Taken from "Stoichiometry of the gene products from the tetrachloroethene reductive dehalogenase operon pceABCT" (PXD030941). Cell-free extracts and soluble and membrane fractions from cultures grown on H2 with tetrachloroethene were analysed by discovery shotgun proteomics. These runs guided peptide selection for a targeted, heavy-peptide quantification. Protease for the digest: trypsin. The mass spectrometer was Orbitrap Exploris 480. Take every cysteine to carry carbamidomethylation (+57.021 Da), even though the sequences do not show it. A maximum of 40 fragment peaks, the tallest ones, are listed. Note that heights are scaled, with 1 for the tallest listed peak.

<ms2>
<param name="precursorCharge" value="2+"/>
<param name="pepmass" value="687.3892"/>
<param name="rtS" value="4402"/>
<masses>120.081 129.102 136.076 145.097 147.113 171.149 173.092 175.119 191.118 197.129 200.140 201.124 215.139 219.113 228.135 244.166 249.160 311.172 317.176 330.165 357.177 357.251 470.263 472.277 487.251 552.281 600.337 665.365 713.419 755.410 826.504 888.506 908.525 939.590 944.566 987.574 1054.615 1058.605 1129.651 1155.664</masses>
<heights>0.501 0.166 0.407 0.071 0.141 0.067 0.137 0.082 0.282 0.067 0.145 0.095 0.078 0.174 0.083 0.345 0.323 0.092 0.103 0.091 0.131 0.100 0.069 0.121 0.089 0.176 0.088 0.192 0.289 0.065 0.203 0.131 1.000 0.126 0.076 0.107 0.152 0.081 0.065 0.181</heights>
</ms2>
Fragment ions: 147.113 y1 +K | 244.166 y2 +P | 357.251 y3 +L | 472.277 y4 +D | 600.337 y5 +Q | 713.419 y6 +L | 826.504 y7 +L | 939.590 y8 +L | 1054.615 y9 +D | 1155.664 y10 +T | 219.113 b2 +AF | 129.102 y1-H2O | 191.118 a2 | 330.165 internal TDL | 357.177 internal LQD | 470.263 internal LLQD | 120.081 imm. F
Suggested sequence: AFTDLLLQDLPK, high, 99%
Modified residues: none | Elemental formula: C64H104N14O19 | Intensity explained: 46% | Cleavages seen: 10 of 11 | Specificity: one end was not made by the enzyme | Residues the ladder does not order: A1-F2